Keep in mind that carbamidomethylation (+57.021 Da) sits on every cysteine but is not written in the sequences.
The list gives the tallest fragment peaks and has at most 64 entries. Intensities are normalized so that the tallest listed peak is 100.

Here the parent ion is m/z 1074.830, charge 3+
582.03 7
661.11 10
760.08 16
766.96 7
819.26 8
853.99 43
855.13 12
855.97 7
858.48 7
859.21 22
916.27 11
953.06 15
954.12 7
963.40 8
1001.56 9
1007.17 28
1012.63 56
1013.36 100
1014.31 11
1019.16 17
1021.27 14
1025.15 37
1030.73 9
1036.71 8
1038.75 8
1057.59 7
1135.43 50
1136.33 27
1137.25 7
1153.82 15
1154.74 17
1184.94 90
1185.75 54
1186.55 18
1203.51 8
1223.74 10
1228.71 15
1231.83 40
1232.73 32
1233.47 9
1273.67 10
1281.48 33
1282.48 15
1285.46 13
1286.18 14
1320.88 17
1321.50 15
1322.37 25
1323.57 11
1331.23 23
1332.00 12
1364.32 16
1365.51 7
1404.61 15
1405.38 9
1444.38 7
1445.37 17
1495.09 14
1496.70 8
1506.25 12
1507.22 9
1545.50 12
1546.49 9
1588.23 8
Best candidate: DAPMFVVGVNEHEYKPDLDIVSNASCTTN
Estimated confidence: high
Other contenders: -
PTMs: only the fixed ones; Molecular formula: C138H212N36O49S2; Calculated monoisotopic mass: 3221.4645 Da; Share of listed intensity explained: 50%; Cleavages seen: 16 of 28; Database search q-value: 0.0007; Precursor neutral mass: 3221.468 Da; Specificity: one end was not made by the enzyme; Residues whose order the peaks leave open: D1-M4, N10-K15, P16-L18, D19-I20, T28-N29
Assigned peaks: b21^2 (1184.94); y27^3 or b18-H2O^2 (1012.63); b20^2 (1135.43); y8 (853.99); y22^2 (1231.83); y23^2 (1281.48); y24^2 (1331.23); b15^2 (859.21); b24^2 (1320.88); b25^2 (1364.32); b7 (760.08); y20^2 (1153.82); y9 (953.06); b22^2 (1228.71); y25^2 (1404.61); b27^2 (1495.09); b18^2 (1021.27); b23^2 (1285.46); y14 (1506.25); y8+i (855.13); b9 (916.27); b6 (661.11); y14+i (1507.22); y21^2 (1203.51); b22^3 (819.26); y5 (582.03); y7 (766.96); y9+i (954.12); b26^2 (1444.38)

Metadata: Digestion enzyme: trypsin. These are CID spectra. Expect fragment mass errors of up to 0.5 m/z.